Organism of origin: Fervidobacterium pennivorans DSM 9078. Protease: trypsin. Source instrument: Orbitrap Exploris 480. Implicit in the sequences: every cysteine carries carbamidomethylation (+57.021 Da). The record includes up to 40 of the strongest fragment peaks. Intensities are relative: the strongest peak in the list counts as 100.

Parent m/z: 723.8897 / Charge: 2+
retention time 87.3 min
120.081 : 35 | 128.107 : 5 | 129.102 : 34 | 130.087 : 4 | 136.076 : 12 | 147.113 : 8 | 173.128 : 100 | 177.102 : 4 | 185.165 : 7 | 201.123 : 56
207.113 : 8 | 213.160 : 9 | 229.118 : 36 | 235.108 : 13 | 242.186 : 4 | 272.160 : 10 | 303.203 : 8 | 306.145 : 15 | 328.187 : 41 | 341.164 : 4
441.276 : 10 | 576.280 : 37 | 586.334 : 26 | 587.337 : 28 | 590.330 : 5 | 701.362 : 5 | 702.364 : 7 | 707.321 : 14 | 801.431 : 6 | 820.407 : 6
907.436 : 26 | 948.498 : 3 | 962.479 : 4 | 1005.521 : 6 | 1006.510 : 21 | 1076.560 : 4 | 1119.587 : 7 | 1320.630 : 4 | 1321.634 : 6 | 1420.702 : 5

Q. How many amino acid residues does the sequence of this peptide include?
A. The peptide has 13 residues.

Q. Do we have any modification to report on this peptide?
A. No, there is none to report.

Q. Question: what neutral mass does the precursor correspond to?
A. The calculation (m/z − 1.00728) × 2 returns 1445.765 Da.

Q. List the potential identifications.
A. DIVLVSIMPCTAK (99%)

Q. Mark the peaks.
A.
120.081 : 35 n/a | 128.107 : 5 n/a | 129.102 : 34 y1-H2O | 130.087 : 4 y1-NH3 | 136.076 : 12 n/a | 147.113 : 8 y1 | 173.128 : 100 n/a | 177.102 : 4 n/a | 185.165 : 7 int. IV-CO | 201.123 : 56 a2
207.113 : 8 n/a | 213.160 : 9 int. IV | 229.118 : 36 b2 | 235.108 : 13 n/a | 242.186 : 4 n/a | 272.160 : 10 n/a | 303.203 : 8 n/a | 306.145 : 15 n/a | 328.187 : 41 b3 | 341.164 : 4 n/a
441.276 : 10 n/a | 576.280 : 37 y5 | 586.334 : 26 n/a | 587.337 : 28 n/a | 590.330 : 5 n/a | 701.362 : 5 n/a | 702.364 : 7 n/a | 707.321 : 14 y6 | 801.431 : 6 n/a | 820.407 : 6 y7
907.436 : 26 y8 | 948.498 : 3 n/a | 962.479 : 4 n/a | 1005.521 : 6 n/a | 1006.510 : 21 y9 | 1076.560 : 4 n/a | 1119.587 : 7 y10 | 1320.630 : 4 n/a | 1321.634 : 6 n/a | 1420.702 : 5 n/a
Apparently also in the isolation window: SIAYAIKVDEAGFVDPWGVK (3+, m/z 722.38): b3 272.16, y3 303.20, y5 586.33, y6 701.36